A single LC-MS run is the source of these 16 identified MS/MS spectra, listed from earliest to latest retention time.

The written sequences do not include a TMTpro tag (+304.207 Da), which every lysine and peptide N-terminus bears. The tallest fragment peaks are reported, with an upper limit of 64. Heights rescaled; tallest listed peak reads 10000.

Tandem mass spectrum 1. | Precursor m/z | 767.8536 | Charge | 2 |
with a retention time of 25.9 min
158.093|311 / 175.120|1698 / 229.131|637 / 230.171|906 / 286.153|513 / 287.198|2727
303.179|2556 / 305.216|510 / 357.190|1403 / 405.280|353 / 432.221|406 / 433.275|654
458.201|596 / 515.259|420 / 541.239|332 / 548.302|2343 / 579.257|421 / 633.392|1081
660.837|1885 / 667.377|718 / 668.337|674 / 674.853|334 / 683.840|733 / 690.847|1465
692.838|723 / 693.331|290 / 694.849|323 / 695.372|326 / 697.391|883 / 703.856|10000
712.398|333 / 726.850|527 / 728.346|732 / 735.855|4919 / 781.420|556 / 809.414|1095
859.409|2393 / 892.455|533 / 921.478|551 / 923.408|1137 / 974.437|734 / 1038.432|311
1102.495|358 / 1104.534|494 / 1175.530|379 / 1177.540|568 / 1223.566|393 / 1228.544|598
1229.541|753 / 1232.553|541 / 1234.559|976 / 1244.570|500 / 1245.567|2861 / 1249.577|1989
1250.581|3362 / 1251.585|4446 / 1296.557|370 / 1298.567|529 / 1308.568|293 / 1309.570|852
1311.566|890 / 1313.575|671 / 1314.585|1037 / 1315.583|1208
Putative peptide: QDFNM(ox)M(ox)EQR (99%)
Modifications: oxidation on M5 and oxidation on M6
Monoisotopic mass: 1533.6877 Da
Mass error: +3.3 ppm
Cleavages seen: 8 of 8
Precursor neutral mass: 1533.693 Da
Assigned peaks:
158.093 → y1-NH3+
175.120 → y1+
286.153 → y2-NH3+
303.179 → y2+
305.216 → whole tag
405.280 → a1+
432.221 → y3+
433.275 → b1+
515.259 → y4-CH4SO+
548.302 → b2+
579.257 → y4+
667.377 → a3+
695.372 → b3+
735.855 → precursor-CH4SO++
781.420 → a4+
809.414 → b4+
892.455 → b5-CH4SO+
923.408 → y7-CH4SO+
1038.432 → y8-CH4SO+

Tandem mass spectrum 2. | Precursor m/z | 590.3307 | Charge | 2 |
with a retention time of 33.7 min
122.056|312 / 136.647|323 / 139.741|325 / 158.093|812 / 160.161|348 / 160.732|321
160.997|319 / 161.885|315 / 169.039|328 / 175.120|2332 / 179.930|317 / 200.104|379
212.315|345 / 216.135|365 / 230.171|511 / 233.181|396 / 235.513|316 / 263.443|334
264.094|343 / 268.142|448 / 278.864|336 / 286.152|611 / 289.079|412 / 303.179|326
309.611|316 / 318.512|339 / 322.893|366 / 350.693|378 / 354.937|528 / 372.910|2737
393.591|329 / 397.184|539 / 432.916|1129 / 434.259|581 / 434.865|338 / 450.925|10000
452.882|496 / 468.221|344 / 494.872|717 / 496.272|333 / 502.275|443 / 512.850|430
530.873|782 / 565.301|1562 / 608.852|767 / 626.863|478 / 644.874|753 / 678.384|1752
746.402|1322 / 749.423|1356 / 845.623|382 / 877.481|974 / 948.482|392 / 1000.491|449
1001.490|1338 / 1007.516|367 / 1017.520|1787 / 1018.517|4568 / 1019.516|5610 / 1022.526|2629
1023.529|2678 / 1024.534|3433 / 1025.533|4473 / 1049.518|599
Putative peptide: EMIAQQR (99%)
Modifications: only the fixed ones
Monoisotopic mass: 1178.6402 Da
Mass error: +5.6 ppm
Cleavages seen: 6 of 6
Precursor neutral mass: 1178.647 Da
Assigned peaks:
158.093 → y1-NH3+
175.120 → y1+
286.152 → y2-NH3+
303.179 → y2+
434.259 → b1+
502.275 → y4+
565.301 → b2+
678.384 → b3+
746.402 → y6+
749.423 → b4+
877.481 → b5+

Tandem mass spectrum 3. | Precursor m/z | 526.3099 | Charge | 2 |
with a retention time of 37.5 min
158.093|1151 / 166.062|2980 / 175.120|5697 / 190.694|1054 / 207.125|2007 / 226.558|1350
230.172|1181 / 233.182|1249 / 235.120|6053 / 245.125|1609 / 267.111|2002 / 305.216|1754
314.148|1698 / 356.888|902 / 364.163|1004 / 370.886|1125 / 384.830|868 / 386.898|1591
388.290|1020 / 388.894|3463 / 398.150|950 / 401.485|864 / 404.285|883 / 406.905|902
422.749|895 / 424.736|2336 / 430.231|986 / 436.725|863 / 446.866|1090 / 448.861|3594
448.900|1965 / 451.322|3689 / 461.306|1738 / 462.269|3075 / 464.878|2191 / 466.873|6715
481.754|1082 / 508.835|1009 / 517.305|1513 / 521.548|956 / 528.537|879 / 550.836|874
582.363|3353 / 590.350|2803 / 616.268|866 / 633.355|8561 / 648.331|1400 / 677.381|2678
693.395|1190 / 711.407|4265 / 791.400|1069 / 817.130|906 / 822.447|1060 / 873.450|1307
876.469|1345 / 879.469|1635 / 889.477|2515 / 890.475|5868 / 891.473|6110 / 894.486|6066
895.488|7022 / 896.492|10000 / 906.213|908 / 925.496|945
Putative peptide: VGESLSR (90%)
Modifications: only the fixed ones
Monoisotopic mass: 1050.5994 Da
Mass error: +5.5 ppm
Cleavages seen: 5 of 6
Precursor neutral mass: 1050.605 Da
Assigned peaks:
158.093 → y1-NH3+
175.120 → y1+
245.125 → y2-NH3+
305.216 → whole tag
404.285 → b1+
461.306 → b2+
462.269 → y4+
517.305 → precursor-H2O++
590.350 → b3+
648.331 → y6+
677.381 → b4+

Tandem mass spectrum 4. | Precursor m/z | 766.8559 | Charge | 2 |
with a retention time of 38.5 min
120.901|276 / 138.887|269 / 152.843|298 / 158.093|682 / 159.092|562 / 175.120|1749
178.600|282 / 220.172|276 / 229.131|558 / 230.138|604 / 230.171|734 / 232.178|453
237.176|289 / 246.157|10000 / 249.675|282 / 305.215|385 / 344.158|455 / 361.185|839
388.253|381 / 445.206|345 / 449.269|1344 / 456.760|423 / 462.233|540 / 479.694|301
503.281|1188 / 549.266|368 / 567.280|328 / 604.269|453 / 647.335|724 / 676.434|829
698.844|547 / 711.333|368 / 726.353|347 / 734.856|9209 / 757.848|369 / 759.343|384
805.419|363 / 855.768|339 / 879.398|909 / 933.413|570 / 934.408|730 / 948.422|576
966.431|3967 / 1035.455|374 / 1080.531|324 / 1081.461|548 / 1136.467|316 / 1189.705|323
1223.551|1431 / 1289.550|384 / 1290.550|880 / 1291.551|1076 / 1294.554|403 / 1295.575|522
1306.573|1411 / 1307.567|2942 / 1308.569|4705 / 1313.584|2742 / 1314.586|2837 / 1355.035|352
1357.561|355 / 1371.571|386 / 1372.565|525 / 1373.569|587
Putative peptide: M(ox)DSGWSSTDAR (99%)
Modifications: oxidation on M1
Monoisotopic mass: 1531.6898 Da
Mass error: +4.9 ppm
Cleavages seen: 9 of 10
Precursor neutral mass: 1531.697 Da
Assigned peaks:
158.093 → y1-NH3+
159.092 → imm(W)
175.120 → y1+
229.131 → y2-NH3+
246.157 → y2+
305.215 → whole tag
344.158 → y3-NH3+
361.185 → y3+
445.206 → y4-NH3+
462.233 → y4+
503.281 → b2-CH4SO+
549.266 → y5+
567.280 → b2+
647.335 → b4-CH4SO+
711.333 → b4+
734.856 → precursor-CH4SO++
757.848 → precursor-H2O++
879.398 → y8+
948.422 → y9-H2O+
966.431 → y9+
1081.461 → y10+
1223.551 → b9-CH4SO+

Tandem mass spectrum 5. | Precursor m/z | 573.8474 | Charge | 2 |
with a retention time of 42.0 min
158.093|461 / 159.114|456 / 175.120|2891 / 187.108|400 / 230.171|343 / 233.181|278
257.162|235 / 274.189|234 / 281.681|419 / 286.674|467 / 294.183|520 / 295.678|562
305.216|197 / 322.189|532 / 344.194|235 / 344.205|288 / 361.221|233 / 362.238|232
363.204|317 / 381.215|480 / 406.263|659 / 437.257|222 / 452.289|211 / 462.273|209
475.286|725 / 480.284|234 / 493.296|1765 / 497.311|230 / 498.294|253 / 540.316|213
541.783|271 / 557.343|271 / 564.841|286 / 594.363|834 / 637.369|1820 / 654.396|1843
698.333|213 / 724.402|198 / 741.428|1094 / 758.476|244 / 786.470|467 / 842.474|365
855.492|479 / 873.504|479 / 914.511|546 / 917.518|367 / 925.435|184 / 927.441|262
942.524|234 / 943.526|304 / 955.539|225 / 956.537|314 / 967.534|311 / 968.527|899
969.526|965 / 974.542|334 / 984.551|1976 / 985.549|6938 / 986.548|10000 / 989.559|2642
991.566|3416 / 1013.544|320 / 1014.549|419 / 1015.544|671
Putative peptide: TSPPVSVR (99%)
Modifications: only the fixed ones
Monoisotopic mass: 1145.6729 Da
Mass error: +6.4 ppm
Cleavages seen: 6 of 7
Precursor neutral mass: 1145.680 Da
Assigned peaks:
158.093 → y1-NH3+
175.120 → y1+
257.162 → y2-NH3+
274.189 → y2+
294.183 → internal-PPV
305.216 → whole tag
344.194 → y3-NH3+
361.221 → y3+
381.215 → internal-SPPV
406.263 → b1+
475.286 → b2-H2O+
480.284 → internal-PPVSV
493.296 → b2+
540.316 → y5-NH3+
557.343 → y5+
564.841 → precursor-H2O++
637.369 → y6-NH3+
654.396 → y6+
724.402 → y7-NH3+
741.428 → y7+
758.476 → a5+
786.470 → b5+
855.492 → b6-H2O+
873.504 → b6+

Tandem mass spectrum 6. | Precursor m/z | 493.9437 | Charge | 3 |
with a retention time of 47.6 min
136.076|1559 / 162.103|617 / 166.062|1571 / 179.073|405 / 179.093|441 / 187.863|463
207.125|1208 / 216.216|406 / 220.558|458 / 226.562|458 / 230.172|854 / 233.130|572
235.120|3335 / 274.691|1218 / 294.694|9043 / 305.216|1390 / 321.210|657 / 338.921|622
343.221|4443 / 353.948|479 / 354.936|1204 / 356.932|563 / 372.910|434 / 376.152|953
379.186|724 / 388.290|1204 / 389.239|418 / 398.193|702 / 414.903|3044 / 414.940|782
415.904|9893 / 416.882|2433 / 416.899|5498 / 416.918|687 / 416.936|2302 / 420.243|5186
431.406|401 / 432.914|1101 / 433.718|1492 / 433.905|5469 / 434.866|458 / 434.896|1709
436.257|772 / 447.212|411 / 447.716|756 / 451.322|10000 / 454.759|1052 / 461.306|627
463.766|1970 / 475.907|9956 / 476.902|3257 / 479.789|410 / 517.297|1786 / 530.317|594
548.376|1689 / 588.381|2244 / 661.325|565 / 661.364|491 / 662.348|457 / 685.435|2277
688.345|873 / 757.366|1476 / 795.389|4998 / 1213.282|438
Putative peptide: DPYDPHK (90%)
Modifications: only the fixed ones
Monoisotopic mass: 1478.8015 Da
Mass error: +5.3 ppm
Cleavages seen: 5 of 6
Precursor neutral mass: 1478.809 Da
Assigned peaks:
136.076 → imm(Y)
294.694 → y2++
305.216 → whole tag
343.221 → y3++
376.152 → internal-PYD
420.243 → b1+
451.322 → y1+
517.297 → b2+
588.381 → y2+
662.348 → b3-H2O+
685.435 → y3+
795.389 → b4+

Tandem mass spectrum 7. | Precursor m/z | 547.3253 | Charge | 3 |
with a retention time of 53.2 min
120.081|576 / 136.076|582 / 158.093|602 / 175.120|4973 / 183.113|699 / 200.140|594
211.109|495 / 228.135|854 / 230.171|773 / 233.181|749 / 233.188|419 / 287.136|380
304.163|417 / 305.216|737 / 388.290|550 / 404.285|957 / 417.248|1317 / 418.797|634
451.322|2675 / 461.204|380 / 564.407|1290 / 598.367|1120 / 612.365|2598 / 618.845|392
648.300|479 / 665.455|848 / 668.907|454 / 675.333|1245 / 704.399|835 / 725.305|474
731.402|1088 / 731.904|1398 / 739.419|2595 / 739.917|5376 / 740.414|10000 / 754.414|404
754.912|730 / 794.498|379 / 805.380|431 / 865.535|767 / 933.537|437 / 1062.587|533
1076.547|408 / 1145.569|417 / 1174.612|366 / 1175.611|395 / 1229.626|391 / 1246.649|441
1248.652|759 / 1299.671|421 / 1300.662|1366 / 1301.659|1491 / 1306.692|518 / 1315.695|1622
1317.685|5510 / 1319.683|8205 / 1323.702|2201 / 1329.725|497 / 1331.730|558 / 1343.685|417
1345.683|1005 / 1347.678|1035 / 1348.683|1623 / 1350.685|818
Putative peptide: VKEEEIER (99%)
Modifications: only the fixed ones
Monoisotopic mass: 1638.9438 Da
Mass error: +6.3 ppm
Cleavages seen: 6 of 7
Precursor neutral mass: 1638.954 Da
Assigned peaks:
158.093 → y1-NH3+
175.120 → y1+
287.136 → y2-NH3+
304.163 → y2+
305.216 → whole tag
404.285 → b1+
417.248 → y3+
418.797 → b2++
612.365 → b5++
618.845 → y7++
668.907 → b6++
675.333 → y5+

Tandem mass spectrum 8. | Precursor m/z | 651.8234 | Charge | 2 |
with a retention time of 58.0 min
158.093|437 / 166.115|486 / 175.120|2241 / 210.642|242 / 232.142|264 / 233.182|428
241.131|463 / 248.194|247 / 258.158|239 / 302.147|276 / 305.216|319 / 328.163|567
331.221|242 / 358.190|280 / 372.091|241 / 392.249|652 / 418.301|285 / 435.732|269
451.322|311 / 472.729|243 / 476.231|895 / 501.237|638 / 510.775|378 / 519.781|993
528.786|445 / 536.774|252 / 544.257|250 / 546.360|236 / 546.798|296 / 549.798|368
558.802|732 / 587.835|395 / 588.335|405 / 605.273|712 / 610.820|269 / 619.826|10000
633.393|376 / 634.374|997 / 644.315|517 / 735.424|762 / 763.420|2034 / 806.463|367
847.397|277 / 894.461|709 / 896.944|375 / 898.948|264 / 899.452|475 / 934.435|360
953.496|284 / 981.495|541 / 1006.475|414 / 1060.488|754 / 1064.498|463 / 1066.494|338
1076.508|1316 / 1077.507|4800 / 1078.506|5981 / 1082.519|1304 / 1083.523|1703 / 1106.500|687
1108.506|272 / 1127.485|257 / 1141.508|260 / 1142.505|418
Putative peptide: SLEEMSM(ox)R (90%)
Modifications: oxidation on M7
Monoisotopic mass: 1301.6280 Da
Mass error: +3.2 ppm
Cleavages seen: 6 of 7
Precursor neutral mass: 1301.632 Da
Assigned peaks:
158.093 → y1-NH3+
175.120 → y1+
258.158 → y2-CH4SO+
305.216 → whole tag
392.249 → b1+
476.231 → y4-CH4SO+
605.273 → y5-CH4SO+
619.826 → precursor-CH4SO++
634.374 → b3+
735.424 → a4+
763.420 → b4+
847.397 → y7-CH4SO+
894.461 → b5+
953.496 → a6+
981.495 → b6+

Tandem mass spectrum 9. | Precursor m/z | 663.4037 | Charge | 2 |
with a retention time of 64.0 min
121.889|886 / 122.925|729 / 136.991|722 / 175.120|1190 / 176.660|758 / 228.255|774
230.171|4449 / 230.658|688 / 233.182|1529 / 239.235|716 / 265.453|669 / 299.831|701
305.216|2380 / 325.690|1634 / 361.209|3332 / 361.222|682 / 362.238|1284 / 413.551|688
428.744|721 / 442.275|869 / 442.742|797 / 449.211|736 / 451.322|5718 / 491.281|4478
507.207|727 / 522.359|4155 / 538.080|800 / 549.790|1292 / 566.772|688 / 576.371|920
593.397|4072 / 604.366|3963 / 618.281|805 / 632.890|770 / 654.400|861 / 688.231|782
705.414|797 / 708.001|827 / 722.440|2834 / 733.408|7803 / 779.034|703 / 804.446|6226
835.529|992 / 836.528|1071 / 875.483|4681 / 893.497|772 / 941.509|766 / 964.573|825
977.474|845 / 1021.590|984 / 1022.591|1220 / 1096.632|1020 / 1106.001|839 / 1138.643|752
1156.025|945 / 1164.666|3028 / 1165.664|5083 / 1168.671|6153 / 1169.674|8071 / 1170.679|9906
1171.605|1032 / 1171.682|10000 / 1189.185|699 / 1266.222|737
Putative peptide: GELEAAK (99%)
Modifications: only the fixed ones
Monoisotopic mass: 1324.7848 Da
Mass error: +6.1 ppm
Cleavages seen: 6 of 6
Precursor neutral mass: 1324.793 Da
Assigned peaks:
305.216 → whole tag
362.238 → b1+
451.322 → y1+
491.281 → b2+
522.359 → y2+
576.371 → a3+
593.397 → y3+
604.366 → b3+
654.400 → precursor-H2O++
705.414 → y4-NH3+
722.440 → y4+
733.408 → b4+
804.446 → b5+
835.529 → y5+
875.483 → b6+
964.573 → y6+

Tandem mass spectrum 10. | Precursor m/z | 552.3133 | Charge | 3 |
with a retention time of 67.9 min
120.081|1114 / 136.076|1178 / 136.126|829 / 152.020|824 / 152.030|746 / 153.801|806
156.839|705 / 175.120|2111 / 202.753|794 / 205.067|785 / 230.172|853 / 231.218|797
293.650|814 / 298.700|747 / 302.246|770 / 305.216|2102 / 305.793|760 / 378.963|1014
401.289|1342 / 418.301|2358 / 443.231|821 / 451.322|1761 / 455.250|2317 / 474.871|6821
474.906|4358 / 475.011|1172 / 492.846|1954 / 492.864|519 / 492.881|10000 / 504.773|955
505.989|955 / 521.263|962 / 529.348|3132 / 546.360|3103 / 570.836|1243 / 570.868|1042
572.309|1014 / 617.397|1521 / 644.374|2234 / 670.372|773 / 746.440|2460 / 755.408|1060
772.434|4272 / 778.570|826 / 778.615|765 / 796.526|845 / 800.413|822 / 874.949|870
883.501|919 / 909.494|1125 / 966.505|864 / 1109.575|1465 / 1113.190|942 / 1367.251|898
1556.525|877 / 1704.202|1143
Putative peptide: LQAEHQDQLLR (99%)
Modifications: only the fixed ones
Monoisotopic mass: 1653.9123 Da
Mass error: +3.5 ppm
Cleavages seen: 9 of 10
Precursor neutral mass: 1653.918 Da
Assigned peaks:
175.120 → y1+
305.216 → whole tag
401.289 → y3+
418.301 → b1+
455.250 → y7++
529.348 → y4+
546.360 → b2+
617.397 → b3+
644.374 → y5+
746.440 → b4+
755.408 → y6-NH3+
772.434 → y6+
883.501 → b5+
909.494 → y7+
1109.575 → y9+

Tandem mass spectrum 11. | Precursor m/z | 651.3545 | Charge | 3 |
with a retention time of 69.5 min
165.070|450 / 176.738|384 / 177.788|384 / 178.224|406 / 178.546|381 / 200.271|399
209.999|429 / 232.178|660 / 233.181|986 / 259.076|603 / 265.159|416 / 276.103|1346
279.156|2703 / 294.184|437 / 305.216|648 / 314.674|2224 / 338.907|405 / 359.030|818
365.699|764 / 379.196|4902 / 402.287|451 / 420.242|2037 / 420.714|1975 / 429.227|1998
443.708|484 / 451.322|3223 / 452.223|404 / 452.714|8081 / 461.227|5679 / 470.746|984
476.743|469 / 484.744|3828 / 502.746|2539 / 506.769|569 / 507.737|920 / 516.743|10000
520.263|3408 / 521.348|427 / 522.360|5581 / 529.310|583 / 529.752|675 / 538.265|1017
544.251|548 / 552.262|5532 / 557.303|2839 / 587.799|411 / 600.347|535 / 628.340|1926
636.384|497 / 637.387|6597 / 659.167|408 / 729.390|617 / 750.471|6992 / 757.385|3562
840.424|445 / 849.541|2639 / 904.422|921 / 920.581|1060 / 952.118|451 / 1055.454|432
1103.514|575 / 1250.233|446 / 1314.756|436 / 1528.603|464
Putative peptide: DHAEM(ox)QAVIDAK (99%)
Modifications: oxidation on M5
Monoisotopic mass: 1951.0330 Da
Mass error: +4.4 ppm
Cleavages seen: 11 of 11
Precursor neutral mass: 1951.042 Da
Assigned peaks:
276.103 → internal-M(ox)Q
279.156 → b2++
305.216 → whole tag
314.674 → b3++
379.196 → b4++
420.242 → b1+
443.708 → b5-H2O++
451.322 → y1+
452.714 → b5++
507.737 → b6-H2O++
516.743 → b6++
522.360 → y2+
529.310 → a2+
552.262 → b7++
557.303 → b2+
600.347 → a3+
628.340 → b3+
637.387 → y3+
729.390 → a4+
750.471 → y4+
757.385 → b4+
840.424 → b5-CH4SO+
849.541 → y5+
904.422 → b5+
920.581 → y6+
1103.514 → b7+

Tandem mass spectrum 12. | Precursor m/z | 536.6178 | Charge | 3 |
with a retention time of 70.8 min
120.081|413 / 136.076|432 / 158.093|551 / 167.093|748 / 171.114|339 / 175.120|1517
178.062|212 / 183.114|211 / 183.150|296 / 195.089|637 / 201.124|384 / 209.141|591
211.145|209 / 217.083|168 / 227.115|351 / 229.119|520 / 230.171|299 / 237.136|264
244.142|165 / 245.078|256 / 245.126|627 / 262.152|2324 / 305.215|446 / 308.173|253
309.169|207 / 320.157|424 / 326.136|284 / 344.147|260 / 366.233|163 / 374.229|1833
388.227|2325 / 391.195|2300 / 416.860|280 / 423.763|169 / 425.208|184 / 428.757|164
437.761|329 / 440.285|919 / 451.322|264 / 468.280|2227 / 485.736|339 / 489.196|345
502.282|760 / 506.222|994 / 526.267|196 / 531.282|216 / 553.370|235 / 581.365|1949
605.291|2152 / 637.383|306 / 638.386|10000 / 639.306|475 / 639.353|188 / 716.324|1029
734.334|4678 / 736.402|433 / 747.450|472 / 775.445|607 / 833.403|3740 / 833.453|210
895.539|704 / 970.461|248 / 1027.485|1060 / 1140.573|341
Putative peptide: YLGHVEVDESR (99%)
Modifications: only the fixed ones
Monoisotopic mass: 1606.8276 Da
Mass error: +2.5 ppm
Cleavages seen: 10 of 10
Precursor neutral mass: 1606.832 Da
Assigned peaks:
136.076 → imm(Y)
158.093 → y1-NH3+
167.093 → internal-GH-CO
171.114 → internal-LG
175.120 → y1+
195.089 → internal-GH
201.124 → internal-VE-CO
209.141 → internal-HV-CO
217.083 → internal-ES
229.119 → internal-VE
237.136 → internal-HV
244.142 → y2-H2O+
245.078 → internal-DE
245.126 → y2-NH3+
262.152 → y2+
305.215 → whole tag
308.173 → internal-LGH
326.136 → internal-EVD-H2O
344.147 → internal-EVD
388.227 → b4++
391.195 → y3+
428.757 → b5-H2O++
437.761 → b5++
440.285 → a1+
468.280 → b1+
485.736 → y8++
489.196 → y4-NH3+
502.282 → b6++
506.222 → y4+
553.370 → a2+
581.365 → b2+
605.291 → y5+
638.386 → b3+
716.324 → y6-H2O+
734.334 → y6+
747.450 → a4+
775.445 → b4+
833.403 → y7+
970.461 → y8+
1027.485 → y9+
1140.573 → y10+

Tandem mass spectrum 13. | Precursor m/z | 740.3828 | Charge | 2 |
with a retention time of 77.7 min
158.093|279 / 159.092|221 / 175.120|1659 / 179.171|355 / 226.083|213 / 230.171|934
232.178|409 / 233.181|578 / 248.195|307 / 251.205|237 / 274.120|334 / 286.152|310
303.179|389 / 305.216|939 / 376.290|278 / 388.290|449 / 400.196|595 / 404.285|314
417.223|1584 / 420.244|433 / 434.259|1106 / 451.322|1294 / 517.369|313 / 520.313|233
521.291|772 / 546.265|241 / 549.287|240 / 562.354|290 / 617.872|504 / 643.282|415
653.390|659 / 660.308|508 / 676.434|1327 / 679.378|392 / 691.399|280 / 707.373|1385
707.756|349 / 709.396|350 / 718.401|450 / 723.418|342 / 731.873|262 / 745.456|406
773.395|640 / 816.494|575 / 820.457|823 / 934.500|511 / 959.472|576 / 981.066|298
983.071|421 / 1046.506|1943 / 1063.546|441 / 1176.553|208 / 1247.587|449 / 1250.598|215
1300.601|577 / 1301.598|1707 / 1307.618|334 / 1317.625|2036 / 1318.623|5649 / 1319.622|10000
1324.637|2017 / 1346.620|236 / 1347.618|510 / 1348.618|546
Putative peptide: ESWLNENQR (99%)
Modifications: only the fixed ones
Monoisotopic mass: 1478.7438 Da
Mass error: +4.9 ppm
Cleavages seen: 8 of 8
Precursor neutral mass: 1478.751 Da
Assigned peaks:
158.093 → y1-NH3+
159.092 → imm(W)
175.120 → y1+
286.152 → y2-NH3+
303.179 → y2+
305.216 → whole tag
400.196 → y3-NH3+
417.223 → y3+
434.259 → b1+
521.291 → b2+
546.265 → y4+
643.282 → y5-NH3+
660.308 → y5+
679.378 → a3+
707.373 → b3+
731.873 → precursor-NH3++
773.395 → y6+
820.457 → b4+
934.500 → b5+
959.472 → y7+
1046.506 → y8+
1063.546 → b6+

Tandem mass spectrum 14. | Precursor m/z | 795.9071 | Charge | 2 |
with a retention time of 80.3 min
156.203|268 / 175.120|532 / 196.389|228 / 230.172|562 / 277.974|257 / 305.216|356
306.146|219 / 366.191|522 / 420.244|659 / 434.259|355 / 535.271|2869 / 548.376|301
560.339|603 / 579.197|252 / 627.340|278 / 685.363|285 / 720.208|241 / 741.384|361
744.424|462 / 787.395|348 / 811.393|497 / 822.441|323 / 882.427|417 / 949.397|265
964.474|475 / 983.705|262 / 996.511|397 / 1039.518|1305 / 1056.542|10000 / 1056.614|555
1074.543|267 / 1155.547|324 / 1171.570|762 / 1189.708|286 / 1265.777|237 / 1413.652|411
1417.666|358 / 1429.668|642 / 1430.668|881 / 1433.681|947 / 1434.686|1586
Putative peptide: DDPAFGGPFHAR (90%)
Modifications: only the fixed ones
Monoisotopic mass: 1589.7911 Da
Mass error: +5.4 ppm
Cleavages seen: 5 of 11
Precursor neutral mass: 1589.800 Da
Assigned peaks:
175.120 → y1+
305.216 → whole tag
366.191 → y3-NH3+
420.244 → b1+
535.271 → b2+
627.340 → y5+
741.384 → y7+
787.395 → precursor-NH3++
964.474 → b7+
1039.518 → y10-NH3+
1056.542 → y10+
1171.570 → y11+

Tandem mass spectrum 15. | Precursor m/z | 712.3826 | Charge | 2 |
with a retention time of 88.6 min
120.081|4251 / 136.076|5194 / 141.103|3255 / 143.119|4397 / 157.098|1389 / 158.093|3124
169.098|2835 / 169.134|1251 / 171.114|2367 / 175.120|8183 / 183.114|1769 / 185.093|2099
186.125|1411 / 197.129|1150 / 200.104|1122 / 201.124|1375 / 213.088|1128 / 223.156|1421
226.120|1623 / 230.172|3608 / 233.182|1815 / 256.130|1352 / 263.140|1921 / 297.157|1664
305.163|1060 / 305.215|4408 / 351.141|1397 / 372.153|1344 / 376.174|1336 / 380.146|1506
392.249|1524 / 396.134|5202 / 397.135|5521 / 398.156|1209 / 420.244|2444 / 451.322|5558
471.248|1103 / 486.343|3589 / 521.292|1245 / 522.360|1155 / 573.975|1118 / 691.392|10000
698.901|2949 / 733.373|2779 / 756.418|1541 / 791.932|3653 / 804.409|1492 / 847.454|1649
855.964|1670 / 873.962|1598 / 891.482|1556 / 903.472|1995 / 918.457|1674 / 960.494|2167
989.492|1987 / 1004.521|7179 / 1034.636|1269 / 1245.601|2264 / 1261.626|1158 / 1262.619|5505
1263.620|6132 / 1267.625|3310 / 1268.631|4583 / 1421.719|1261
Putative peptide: DTPDANAIFR (99%)
Modifications: only the fixed ones
Monoisotopic mass: 1422.7428 Da
Mass error: +5.5 ppm
Cleavages seen: 7 of 9
Precursor neutral mass: 1422.751 Da
Assigned peaks:
120.081 → imm(F)
158.093 → y1-NH3+
175.120 → y1+
305.163 → y2-NH3+
305.215 → whole tag
372.153 → internal-DANA
392.249 → a1+
420.244 → b1+
521.292 → b2+
691.392 → y6+
733.373 → b4+
804.409 → b5+
903.472 → y8+
918.457 → b6+
989.492 → b7+
1004.521 → y9+

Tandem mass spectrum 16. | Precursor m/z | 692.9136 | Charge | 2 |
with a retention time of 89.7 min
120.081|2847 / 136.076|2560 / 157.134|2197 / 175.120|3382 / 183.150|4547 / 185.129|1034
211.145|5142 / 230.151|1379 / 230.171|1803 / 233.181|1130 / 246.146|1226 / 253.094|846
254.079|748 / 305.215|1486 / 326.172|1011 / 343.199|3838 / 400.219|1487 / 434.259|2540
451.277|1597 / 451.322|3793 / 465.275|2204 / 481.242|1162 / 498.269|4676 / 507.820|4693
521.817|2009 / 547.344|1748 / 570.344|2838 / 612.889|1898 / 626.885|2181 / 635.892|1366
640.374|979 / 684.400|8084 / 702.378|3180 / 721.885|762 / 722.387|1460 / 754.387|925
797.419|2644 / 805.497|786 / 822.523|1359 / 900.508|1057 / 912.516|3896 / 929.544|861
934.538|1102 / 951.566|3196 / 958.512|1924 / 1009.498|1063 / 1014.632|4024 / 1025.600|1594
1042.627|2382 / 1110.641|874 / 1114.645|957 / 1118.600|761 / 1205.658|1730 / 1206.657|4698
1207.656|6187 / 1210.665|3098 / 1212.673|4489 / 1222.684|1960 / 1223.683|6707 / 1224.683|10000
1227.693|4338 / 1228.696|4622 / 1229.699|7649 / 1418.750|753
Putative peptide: EERPLIPLN (99%)
Modifications: only the fixed ones
Monoisotopic mass: 1383.8047 Da
Mass error: +5.8 ppm
Cleavages seen: 6 of 8
Precursor neutral mass: 1383.813 Da
Assigned peaks:
246.146 → y2+
305.215 → whole tag
326.172 → y3-NH3+
343.199 → y3+
400.219 → b4-NH3++
434.259 → b1+
465.275 → b5++
521.817 → b6++
570.344 → b7++
626.885 → b8++
684.400 → precursor-NH3++
702.378 → b3-NH3+
805.497 → y7-NH3+
822.523 → y7+
912.516 → b5-NH3+
929.544 → b5+
934.538 → y8-NH3+
951.566 → y8+
1014.632 → a6+
1025.600 → b6-NH3+
1042.627 → b6+

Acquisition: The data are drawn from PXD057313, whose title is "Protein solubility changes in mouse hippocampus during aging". organism=Mus musculus. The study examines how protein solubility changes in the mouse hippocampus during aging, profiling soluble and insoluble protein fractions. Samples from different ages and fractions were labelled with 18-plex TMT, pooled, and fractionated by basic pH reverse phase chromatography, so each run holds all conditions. Experimental condition: run type: fraction series; material: hippocampus; fraction: 34. For digestion, trypsin was used. Note that the data were acquired on Orbitrap Exploris 480 with HCD fragmentation.